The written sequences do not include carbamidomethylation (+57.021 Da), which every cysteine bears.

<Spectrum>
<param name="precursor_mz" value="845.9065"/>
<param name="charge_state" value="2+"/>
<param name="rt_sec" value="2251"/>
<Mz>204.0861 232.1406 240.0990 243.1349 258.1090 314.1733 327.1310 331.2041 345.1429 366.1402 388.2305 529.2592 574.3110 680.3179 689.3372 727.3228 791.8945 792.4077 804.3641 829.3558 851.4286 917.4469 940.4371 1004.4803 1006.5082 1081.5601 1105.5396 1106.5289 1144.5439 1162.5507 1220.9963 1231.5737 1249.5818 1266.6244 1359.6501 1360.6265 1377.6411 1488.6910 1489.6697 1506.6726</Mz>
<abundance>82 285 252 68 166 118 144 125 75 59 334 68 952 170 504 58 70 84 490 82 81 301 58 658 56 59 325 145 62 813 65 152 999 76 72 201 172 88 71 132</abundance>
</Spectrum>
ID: AIEQSGTSIDDWGVGR, 99%
Mods: none
Molecular formula: C71H111N21O27
Calculated mass: 1689.7958 Da
Precursor mass error: +1.5 ppm
Intensity explained: 80%
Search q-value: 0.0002
From protein: Carboxylic ester hydrolase (LOC113510373, A0A6J1W9F9)
Protein positions: 238-253
Measured neutral mass: 1689.798 Da
Residues whose order the peaks leave open: A1-I2, G6-T7, G13-V14, G15-R16
Peak identities: 232.1406 y2+; 240.0990 int EQ-H2O; 243.1349 int IE; 258.1090 int EQ; 314.1733 b3+; 327.1310 int EQS-H2O; 345.1429 int EQS; 388.2305 y4+; 529.2592 b5+; 574.3110 y5+; 680.3179 y13-H2O++; 689.3372 y6+; 804.3641 y7+; 917.4469 y8+; 1004.4803 y9+; 1144.5439 y11-H2O+; 1162.5507 y11+; 1231.5737 y12-H2O+; 1249.5818 y12+; 1377.6411 y13+; 1489.6697 y14-NH3+; 1506.6726 y14+

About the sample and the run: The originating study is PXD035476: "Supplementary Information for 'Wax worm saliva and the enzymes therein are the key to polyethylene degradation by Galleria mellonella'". Source species: Galleria mellonella. The study asks whether wax worm (Galleria mellonella larva) saliva and its enzymes oxidize and depolymerize polyethylene. Saliva proteins were profiled by shotgun proteomics, and fractions from size exclusion and ion exchange chromatography were analysed to narrow down candidate oxidases. The digestion used trypsin. The data come from Q Exactive HF.